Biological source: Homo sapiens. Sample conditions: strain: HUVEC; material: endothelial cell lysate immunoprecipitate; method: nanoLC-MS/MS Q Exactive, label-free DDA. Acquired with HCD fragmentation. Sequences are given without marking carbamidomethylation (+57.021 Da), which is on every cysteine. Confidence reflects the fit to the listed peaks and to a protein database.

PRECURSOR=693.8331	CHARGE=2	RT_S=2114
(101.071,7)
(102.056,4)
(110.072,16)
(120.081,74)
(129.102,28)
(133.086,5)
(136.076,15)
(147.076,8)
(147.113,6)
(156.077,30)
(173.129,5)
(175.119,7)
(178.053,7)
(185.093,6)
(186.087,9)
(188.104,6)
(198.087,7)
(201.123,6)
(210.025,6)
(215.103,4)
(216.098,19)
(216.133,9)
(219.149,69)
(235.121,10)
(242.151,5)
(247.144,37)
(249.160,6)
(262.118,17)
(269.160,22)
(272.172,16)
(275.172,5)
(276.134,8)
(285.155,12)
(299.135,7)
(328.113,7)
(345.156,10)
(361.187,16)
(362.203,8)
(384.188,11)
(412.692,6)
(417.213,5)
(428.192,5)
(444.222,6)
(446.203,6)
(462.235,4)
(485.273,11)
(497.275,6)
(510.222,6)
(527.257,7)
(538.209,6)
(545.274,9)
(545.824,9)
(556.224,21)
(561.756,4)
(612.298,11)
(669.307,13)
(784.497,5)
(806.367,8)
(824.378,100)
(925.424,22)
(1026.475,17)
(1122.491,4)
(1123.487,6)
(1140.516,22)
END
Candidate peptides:
#1 VFNTTPDDLDLH (confidence 0.99)
Mods: none; Chemical formula: C61H91N15O22; Monoisotopic mass: 1385.6463 Da; Mass error: +3.8 ppm; Intensity explained: 67%; Bond coverage: 9 of 11; Protein's organism: Homo sapiens; Stretches of unproven order: V1-F2, P6-D7
Assignments: 110.072 -> imm H; 120.081 -> imm F; 156.077 -> y1; 188.104 -> int NT-CO; 198.087 -> int NT-H2O; 216.098 -> int NT; 219.149 -> a2; 247.144 -> b2; 262.118 -> int FN; 269.160 -> y2; 328.113 -> int PDD; 361.187 -> b3; 384.188 -> y3; 412.692 -> y7++; 444.222 -> b4-H2O; 462.235 -> b4; 497.275 -> y4; 545.274 -> b5-H2O; 556.224 -> int PDDLD; 561.756 -> y10-H2O++; 612.298 -> y5; 669.307 -> int PDDLDL; 806.367 -> y7-H2O; 824.378 -> y7; 925.424 -> y8; 1026.475 -> y9; 1123.487 -> y10-NH3; 1140.516 -> y10